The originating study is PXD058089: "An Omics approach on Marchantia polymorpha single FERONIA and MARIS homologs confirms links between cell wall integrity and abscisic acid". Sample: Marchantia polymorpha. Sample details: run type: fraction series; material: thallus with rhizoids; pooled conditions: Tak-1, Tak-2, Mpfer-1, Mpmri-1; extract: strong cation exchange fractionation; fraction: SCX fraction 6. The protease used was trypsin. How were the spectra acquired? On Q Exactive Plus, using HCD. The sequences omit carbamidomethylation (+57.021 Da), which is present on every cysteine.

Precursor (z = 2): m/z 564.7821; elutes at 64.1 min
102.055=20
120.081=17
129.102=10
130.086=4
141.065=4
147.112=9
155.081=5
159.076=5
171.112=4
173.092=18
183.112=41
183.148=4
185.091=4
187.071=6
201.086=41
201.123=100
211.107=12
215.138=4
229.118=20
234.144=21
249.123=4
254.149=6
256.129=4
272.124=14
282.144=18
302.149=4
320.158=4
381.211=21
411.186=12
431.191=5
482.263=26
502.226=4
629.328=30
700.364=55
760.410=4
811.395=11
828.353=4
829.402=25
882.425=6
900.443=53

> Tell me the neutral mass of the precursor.
The calculation (m/z − 1.00728) × 2 returns 1127.550 Da.

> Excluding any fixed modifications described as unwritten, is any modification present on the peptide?
None.

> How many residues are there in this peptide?
The peptide has 10 residues.

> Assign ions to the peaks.
| m/z | ion |
|---|---|
| 201.123 | a2 |
| 700.364 | y6 |
| 900.443 | y8 |
| 201.086 | AE internal |
| 629.328 | y5 |
| 482.263 | y4 |
| 829.402 | y7 |
| 234.144 | y2 |
| 381.211 | y3 |
| 229.118 | b2 |
| 102.055 | a1 |
| 282.144 | b3-H2O |
| 173.092 | AE-CO internal |
| 120.081 | imm. F |
| 272.124 | AEA internal |
| 411.186 | b4-H2O |
| 211.107 | b2-H2O |
| 811.395 | y7-H2O |
| 129.102 | y1-H2O |
| 147.112 | y1 |
| 882.425 | y8-H2O |
| 302.149 | AFT-H2O internal |
| 249.123 | FT internal |
| 320.158 | AFT internal |
| 171.112 | VA internal |
| 130.086 | y1-NH3 |

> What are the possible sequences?
EVAEAFTFSK
Assignment confidence: very strong, 99%

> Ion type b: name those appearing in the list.
b2.

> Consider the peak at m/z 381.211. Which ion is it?
For m/z 381.211, the assignment is y3: the last 3 residues (FSK), charge 1+.

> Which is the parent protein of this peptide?
protein disulfide-isomerase (AXG93_1162s1200, A0A176WQY8), residues 301 to 310; it is shared, with other genes numbering 1.

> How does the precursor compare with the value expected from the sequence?
The m/z should be 564.7822 in theory, so the error is -0.2 ppm.